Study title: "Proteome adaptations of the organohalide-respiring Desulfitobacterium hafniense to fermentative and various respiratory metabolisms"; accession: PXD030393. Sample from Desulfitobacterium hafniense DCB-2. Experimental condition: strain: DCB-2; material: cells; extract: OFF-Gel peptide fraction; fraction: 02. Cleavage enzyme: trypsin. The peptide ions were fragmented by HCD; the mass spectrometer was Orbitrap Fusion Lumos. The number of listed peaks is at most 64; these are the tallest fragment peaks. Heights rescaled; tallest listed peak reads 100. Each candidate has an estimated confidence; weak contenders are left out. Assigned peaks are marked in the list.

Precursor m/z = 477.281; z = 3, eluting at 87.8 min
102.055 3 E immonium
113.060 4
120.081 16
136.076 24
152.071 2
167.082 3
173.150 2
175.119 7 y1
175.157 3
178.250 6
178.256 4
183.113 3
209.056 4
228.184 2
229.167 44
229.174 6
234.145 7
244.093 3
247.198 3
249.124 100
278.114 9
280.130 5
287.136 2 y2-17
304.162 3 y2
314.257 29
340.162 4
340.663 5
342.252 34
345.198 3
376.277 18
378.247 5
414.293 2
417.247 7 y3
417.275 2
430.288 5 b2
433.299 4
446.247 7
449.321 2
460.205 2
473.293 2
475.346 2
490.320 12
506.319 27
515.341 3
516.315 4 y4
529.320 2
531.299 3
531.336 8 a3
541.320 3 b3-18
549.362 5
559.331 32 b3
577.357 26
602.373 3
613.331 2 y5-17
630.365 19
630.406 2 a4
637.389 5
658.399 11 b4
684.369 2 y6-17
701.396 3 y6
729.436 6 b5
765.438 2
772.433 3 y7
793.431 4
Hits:
* (+229.16)-ISEVAANVIER [0.99]
Elemental formula: C59[13C]4H109N16[15N]O20 | Matched intensity: 17% | Bonds covered: 8 of 10 | Protein match: Asp23/Gls24 family envelope stress response protein (Dhaf_3838, B8FS66) | Residues whose order the peaks leave open: I1-S2, A6-N7